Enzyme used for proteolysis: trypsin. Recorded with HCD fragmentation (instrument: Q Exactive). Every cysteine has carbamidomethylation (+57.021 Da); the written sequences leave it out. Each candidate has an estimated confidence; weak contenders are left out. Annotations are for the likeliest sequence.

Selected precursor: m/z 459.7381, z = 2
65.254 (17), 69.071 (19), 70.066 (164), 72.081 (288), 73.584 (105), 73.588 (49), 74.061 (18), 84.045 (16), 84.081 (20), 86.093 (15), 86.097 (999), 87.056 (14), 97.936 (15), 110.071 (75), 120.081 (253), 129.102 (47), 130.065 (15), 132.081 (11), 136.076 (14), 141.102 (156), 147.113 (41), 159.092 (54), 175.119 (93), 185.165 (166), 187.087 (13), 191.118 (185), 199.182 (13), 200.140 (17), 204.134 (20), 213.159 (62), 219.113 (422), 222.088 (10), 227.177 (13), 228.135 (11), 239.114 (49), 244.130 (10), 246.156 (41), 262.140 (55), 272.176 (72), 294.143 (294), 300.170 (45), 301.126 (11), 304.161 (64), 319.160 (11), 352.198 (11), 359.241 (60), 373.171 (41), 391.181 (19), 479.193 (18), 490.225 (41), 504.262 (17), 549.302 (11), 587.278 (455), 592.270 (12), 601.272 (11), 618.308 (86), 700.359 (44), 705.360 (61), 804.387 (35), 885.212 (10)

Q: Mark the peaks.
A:
70.066 → imm(P)
84.045 → imm(E-H2O)
86.097 → imm(L/I)
120.081 → imm(F)
175.119 → y1
191.118 → a2
219.113 → b2
294.143 → y5^2+
304.161 → y2
490.225 → y4
587.278 → y5
700.359 → y6

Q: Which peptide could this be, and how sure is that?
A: FALPGEER
Estimated confidence: 0.98

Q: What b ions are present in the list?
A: b2.

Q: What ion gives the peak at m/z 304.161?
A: You are looking at y2 at m/z 304.161, which corresponds to the last 2 residues (ER), charge 1+.